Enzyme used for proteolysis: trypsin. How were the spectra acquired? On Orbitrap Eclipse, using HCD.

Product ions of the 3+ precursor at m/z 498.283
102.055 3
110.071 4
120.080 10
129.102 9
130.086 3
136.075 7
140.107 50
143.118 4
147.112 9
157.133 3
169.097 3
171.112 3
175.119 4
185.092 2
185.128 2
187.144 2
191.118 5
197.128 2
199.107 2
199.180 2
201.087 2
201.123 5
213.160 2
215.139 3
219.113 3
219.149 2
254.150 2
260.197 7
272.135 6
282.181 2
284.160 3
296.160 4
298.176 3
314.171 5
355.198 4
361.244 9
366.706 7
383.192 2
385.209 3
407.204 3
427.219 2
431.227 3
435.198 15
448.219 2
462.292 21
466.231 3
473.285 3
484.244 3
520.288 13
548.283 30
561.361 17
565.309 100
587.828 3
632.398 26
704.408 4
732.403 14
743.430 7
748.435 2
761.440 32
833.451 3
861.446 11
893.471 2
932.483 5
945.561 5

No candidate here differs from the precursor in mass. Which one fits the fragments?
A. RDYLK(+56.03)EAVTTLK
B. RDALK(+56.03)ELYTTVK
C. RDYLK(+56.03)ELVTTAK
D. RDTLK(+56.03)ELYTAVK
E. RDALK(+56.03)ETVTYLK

A
Matched b and y ions: 17 for A, 3 for B, 13 for C, 2 for D and 4 for E.

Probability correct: 90%
Labelled peaks: {"147.112": "y_1", "260.197": "y_2", "361.244": "y_3", "462.292": "y_4", "561.361": "y_5", "632.398": "y_6", "761.440": "y_7", "945.561": "y_8", "473.285": "y_8++", "272.135": "b_2", "435.198": "b_3", "548.283": "b_4", "732.403": "b_5", "366.706": "b_5++", "861.446": "b_6", "431.227": "b_6++", "932.483": "b_7", "129.102": "y_1-H2O", "130.086": "y_1-NH3", "743.430": "y_7-H2O", "407.204": "a_3", "520.288": "a_4", "704.408": "a_5", "833.451": "a_6", "143.118": "internal AV-CO", "171.112": "internal AV", "187.144": "internal TL-CO", "197.128": "internal TL-H2O", "201.087": "internal EA", "201.123": "internal VT", "215.139": "internal TL", "296.160": "internal K(+56.03)E-H2O", "314.171": "internal K(+56.03)E", "385.209": "internal K(+56.03)EA", "102.055": "immonium E", "136.075": "immonium Y"}